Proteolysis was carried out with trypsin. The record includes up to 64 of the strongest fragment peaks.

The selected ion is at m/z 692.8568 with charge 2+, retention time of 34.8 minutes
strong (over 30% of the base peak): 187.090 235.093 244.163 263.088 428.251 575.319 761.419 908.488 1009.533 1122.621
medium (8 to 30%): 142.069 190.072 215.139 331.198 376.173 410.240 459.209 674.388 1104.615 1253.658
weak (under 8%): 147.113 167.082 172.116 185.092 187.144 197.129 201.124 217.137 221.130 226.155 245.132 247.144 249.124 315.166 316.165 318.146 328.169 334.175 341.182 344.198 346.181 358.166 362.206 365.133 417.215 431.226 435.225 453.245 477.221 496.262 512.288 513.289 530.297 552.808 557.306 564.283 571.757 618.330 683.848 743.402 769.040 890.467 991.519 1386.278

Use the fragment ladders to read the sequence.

A precursor at m/z 692.8568 with charge 2+ means a neutral mass of 1383.699 Da.

Stepping through the y ions from the C-terminus, beginning from water plus a proton (19.018):
y1 147.113: +128.095 = K
y2 244.163: +97.050 = P
y3 331.198: +87.035 = S
y4 428.251: +97.053 = P
y5 575.319: +147.068 = F
y6 674.388: +99.069 = V
y7 761.419: +87.031 = S
y8 908.488: +147.069 = F
y9 1009.533: +101.045 = T
y10 1122.621: +113.088 = L/I
y11 1253.658: +131.037 = M
Gap between the last y ion and the whole peptide (MH+): 131.05 = M

b ladder, read from the N-terminal end, beginning with a proton (1.007):
b2 263.088: +262.081 = a mass that would fit D + F, or D + M(+15.99), or M + M
b3 376.173: +113.085 = L/I
b4 477.221: +101.048 = T

The peptide that matches is MMLTFSVFPSPK, with a calculated mass of 1383.693 Da. Telling L from I takes more than these masses.

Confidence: confident, 99%
What each peak is:
mz,ion
147.113,y1
167.082,PS-H2O internal
185.092,PS internal
187.144,LT-CO internal
197.129,LT-H2O internal
215.139,LT internal
217.137,ML-CO internal
221.130,TF-CO internal
226.155,y2-H2O
235.093,a2
244.163,y2
245.132,ML internal
247.144,VF internal
249.124,TF internal
263.088,b2
316.165,FSV-H2O internal
328.169,MLT-H2O internal
331.198,y3
334.175,FSV internal
344.198,VFP internal
346.181,MLT internal
358.166,b3-H2O
362.206,LTF internal
376.173,b3
410.240,y4-H2O
428.251,y4
431.226,SVFP internal
435.225,TFSV internal
459.209,b4-H2O
477.221,b4
496.262,y9-H2O^2
552.808,y10-H2O^2
557.306,y5-H2O
575.319,y5
618.330,y11-H2O^2
674.388,y6
683.848,p-H2O^2
743.402,y7-H2O
761.419,y7
908.488,y8
991.519,y9-H2O
1009.533,y9
1104.615,y10-H2O
1122.621,y10
1253.658,y11